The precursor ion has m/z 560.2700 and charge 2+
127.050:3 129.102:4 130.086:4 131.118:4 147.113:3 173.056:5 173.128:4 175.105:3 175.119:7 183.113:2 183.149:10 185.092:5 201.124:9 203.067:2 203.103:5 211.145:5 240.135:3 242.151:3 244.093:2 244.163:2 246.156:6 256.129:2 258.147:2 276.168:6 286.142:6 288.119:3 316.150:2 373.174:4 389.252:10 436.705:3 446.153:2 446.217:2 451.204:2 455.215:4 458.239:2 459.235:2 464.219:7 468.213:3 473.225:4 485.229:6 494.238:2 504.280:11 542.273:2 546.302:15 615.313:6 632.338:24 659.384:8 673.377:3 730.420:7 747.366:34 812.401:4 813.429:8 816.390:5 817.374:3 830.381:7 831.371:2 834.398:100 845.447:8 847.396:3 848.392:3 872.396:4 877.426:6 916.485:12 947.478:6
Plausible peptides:
#1 GDISDQDITR 99%
Molecular formula: C44H74N14O20
Bonds covered: 8 of 9
Order not shown by the fragments: G1-D2
Labelled peaks: 175.119 (y1) | 276.168 (y2) | 389.252 (y3) | 504.280 (y4) | 632.338 (y5) | 747.366 (y6) | 834.398 (y7) | 947.478 (y8) | 173.056 (b2) | 286.142 (b3) | 373.174 (b4) | 615.313 (y5-NH3) | 816.390 (y7-H2O) | 817.374 (y7-NH3) | 258.147 (a3) | 173.128 (internal IS-CO) | 183.113 (internal IS-H2O) | 201.124 (internal IS) | 203.067 (internal SD) | 244.093 (internal DQ) | 316.150 (internal DIS) | 446.153 (internal SDQD)

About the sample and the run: Enzymatic digestion was performed using trypsin. Spectra from Orbitrap Fusion Lumos.